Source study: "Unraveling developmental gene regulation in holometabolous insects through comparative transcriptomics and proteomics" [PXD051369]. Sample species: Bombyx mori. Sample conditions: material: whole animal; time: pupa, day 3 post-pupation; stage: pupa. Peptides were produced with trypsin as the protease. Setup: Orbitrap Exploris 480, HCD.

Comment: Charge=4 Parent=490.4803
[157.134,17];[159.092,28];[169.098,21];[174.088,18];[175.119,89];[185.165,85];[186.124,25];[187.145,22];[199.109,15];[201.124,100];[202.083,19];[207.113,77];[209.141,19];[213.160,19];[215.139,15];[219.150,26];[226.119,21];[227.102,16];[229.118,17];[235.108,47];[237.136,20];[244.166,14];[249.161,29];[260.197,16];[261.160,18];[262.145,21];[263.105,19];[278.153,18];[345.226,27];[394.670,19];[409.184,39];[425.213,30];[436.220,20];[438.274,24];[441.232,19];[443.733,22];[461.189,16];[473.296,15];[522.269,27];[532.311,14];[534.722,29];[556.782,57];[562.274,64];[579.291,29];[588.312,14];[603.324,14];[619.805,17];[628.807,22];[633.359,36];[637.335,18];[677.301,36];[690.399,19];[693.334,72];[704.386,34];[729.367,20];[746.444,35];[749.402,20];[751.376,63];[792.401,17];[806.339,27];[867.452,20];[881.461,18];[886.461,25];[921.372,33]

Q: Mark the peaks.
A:
175.119 → y1
425.213 → y3
562.274 → y4
677.301 → y5
806.339 → y6
921.372 → y7
461.189 → y7++
534.722 → y8++
237.136 → b2
409.184 → b4
522.269 → b5
579.291 → b6
693.334 → b7
792.401 → b8
394.670 → y6-H2O++
209.141 → a2

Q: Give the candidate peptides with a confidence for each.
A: HVGDLGNVVFDEN[Deamidated]HYSR 99%

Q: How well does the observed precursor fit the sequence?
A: theoretical_mz=490.4802; error=+0.1 ppm.

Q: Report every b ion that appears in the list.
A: b2, b4, b5, b6, b7 and b8.

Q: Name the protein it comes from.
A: Superoxide dismutase [Cu-Zn] (time, Q08J22), residues 100 to 116; number of other genes with the same peptide: 1.